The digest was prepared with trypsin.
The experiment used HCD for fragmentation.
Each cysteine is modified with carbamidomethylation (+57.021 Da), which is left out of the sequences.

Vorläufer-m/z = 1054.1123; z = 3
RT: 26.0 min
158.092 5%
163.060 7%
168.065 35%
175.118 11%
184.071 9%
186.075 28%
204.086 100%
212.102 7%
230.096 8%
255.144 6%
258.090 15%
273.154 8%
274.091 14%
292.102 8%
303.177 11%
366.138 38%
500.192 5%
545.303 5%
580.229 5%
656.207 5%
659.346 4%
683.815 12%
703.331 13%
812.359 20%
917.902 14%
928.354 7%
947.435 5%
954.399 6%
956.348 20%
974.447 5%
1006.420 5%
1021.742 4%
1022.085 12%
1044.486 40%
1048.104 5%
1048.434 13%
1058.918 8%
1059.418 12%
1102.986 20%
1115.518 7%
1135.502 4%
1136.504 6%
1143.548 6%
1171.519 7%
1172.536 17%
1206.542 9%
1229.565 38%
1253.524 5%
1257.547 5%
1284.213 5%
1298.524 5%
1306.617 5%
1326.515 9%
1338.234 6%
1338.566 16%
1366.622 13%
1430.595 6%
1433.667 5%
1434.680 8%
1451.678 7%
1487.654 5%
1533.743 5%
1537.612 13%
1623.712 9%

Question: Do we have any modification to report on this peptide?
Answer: Modifications to report: none.

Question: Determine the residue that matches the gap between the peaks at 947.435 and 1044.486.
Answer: The distance between the peaks is 97.051, which fits the residue mass of proline (P), 97.053.

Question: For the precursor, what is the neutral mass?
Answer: In daltons, 3159.315, from (m/z − 1.00728) × 3.

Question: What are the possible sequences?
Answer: GSGVGECGDHPCLPNPCHGGAPCQNLEAGR
Confidence: 99%
Next best: none close

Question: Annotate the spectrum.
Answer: 158.092 (y1-NH3) | 175.118 (y1) | 184.071 (b3-H2O) | 212.102 (PN internal) | 230.096 (PC-CO internal) | 258.090 (PC internal) | 273.154 (y5^2) | 303.177 (y3) | 500.192 (PCQN internal) | 545.303 (y5) | 580.229 (PCHGGA internal) | 659.346 (y6) | 683.815 (y13^2) | 812.359 (y15^2) | 917.902 (y17^2) | 928.354 (a10) | 947.435 (y8) | 956.348 (b10) | 974.447 (y18^2) | 1044.486 (y9) | 1048.104 (prec-H2O^3) | 1048.434 (prec-NH3^3) | 1058.918 (b21^2) | 1059.418 (b21^2 iso1) | 1102.986 (y20^2) | 1115.518 (y10) | 1171.519 (y21^2) | 1172.536 (y11) | 1229.565 (y12) | 1257.547 (y23^2) | 1298.524 (a13) | 1326.515 (b13) | 1366.622 (y13) | 1430.595 (y26^2) | 1537.612 (b15) | 1623.712 (y15)

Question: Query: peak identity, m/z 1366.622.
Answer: The annotation at m/z 1366.622 is y13, which stands for the last 13 residues (HGGAPCQNLEAGR), charge 1+.